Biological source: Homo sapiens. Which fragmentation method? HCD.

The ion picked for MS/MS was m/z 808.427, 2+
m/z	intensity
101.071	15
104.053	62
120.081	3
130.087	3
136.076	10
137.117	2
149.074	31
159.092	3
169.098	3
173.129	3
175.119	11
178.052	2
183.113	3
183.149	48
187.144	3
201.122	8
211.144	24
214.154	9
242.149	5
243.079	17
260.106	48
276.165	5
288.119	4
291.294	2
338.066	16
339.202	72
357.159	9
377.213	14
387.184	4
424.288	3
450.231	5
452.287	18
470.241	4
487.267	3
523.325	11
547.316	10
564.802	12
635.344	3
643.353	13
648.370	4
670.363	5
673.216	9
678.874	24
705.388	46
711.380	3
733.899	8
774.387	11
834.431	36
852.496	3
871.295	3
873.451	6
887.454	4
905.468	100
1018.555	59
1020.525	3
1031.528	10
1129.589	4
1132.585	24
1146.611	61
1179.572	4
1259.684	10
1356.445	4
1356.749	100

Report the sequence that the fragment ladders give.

Precursor: m/z 808.427; charge: 2+; neutral mass: 1614.839 Da.

The y series is read from the C-terminus and starts from water plus a proton (19.018):
y1 175.119: +156.101 = R
y2 276.165: +101.046 = T
y3 377.213: +101.048 = T
y5 547.316: +170.103 = perhaps A + V, or G + L/I (order unknown)
y6 648.370: +101.054 = T
y7 705.388: +57.018 = G
y8 834.431: +129.043 = E
y9 905.468: +71.037 = A
y10 1018.555: +113.087 = L/I
y11 1146.611: +128.056 = Q
y12 1259.684: +113.073 = L/I
y13 1356.749: +97.065 = P
Gap between the last y ion and the whole peptide (MH+): 259.10 = perhaps C(+57.02) + V, or M + Q (order unknown)

Reading the b ions from the N-terminus, with a proton (1.007) as the start:
b2 260.106: +259.099 = perhaps C(+57.02) + V, or M + Q (order unknown)
b3 357.159: +97.053 = P
b4 470.241: +113.082 = L/I
b6 711.380: +241.139 = perhaps L/I + Q (order unknown)

Result: <gap 259.099>PLQLAEGT<gap 170.103>TTR, incomplete where a mass is shown. L is written for L/I.

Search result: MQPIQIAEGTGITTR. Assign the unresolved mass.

259.099 Da is MQ, whose residues add up to 259.099.
170.103 Da is GI, whose residues add up to 170.106.
Its calculated mass is 1614.840 Da, and the precursor gives 1614.839.

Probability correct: 0.99
Peak annotations:
y13: 1356.749
y9: 905.468
int(QPI): 339.202
Imm-M: 104.053
y11: 1146.611
y10: 1018.555
b2: 260.106
int(PI-CO): 183.149
y7: 705.388
y8: 834.431
y13^2: 678.874
int(PI): 211.144
int(PIQI): 452.287
b2-NH3: 243.079
Imm-Q: 101.071
y3: 377.213
y11-H2O^2: 564.802
y1: 175.119
int(PIQIA): 523.325
y5: 547.316
y12: 1259.684
int(IQ-CO): 214.154
b3: 357.159
y14-H2O^2: 733.899
int(IQ): 242.149
y2: 276.165
y13-NH3^2: 670.363
y11-NH3: 1129.589
int(EGT): 288.119
b4: 470.241
y6: 648.370
y9-H2O: 887.454
b6: 711.380